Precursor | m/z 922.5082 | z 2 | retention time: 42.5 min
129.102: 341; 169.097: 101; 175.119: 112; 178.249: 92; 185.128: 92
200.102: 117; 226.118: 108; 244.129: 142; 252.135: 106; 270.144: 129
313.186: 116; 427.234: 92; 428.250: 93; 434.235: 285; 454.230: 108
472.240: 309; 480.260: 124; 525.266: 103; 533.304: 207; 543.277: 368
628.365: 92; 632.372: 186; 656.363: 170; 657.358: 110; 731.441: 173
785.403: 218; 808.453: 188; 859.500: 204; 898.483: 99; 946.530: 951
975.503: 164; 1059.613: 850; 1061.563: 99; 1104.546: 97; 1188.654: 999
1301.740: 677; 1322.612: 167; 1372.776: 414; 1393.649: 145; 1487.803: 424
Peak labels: [(175.12, "y1+"), (434.24, "y4+"), (533.30, "y5+"), (632.37, "y6+"), (731.44, "y7+"), (859.50, "y8+"), (946.53, "y9+"), (1059.61, "y10+"), (1188.65, "y11+"), (1301.74, "y12+"), (1372.78, "y13+"), (1487.80, "y14+"), (808.45, "y15++"), (472.24, "b4+"), (543.28, "b5+"), (656.36, "b6+"), (785.40, "b7+"), (898.48, "b8+"), (454.23, "b4-H2O+"), (525.27, "b5-H2O+"), (628.37, "a6+"), (244.13, "int(DK)"), (428.25, "int(KDAL)")]
Putative peptide: LDKDALELSQVVVTGTR (high)
Elemental formula: C79H138N22O28
Monoisotopic mass: 1843.0051 Da
Mass error: -1.8 ppm
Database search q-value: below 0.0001
Measured neutral mass: 1843.002 Da
Stretches of unproven order: L1-D2, T14-T16
Probably mixed in: IAQAPESNITFAQASMEGYAGHTLTR (3+, m/z 922.12): b2+ 185.13, b3+ 313.19, y9+ 975.50, y10+ 1104.55, y12+ 1322.61, y13+ 1393.65

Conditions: Origin (species): Prevotella intermedia ATCC 25611 = DSM 20706. Prevotella intermedia was fractionated into membrane, soluble, detergent-extracted inner membrane and outer membrane vesicle samples to characterise its O-glycoproteome. Some membrane and vesicle samples were partially deglycosylated with trifluoromethanesulfonic acid. Proteins were separated by SDS-PAGE into 12 gel segments, digested and analysed by LC-MS/MS. Conditions of this sample: strain: ATCC 25611. Protein cleavage by trypsin. Spectrometer: Orbitrap Fusion Lumos.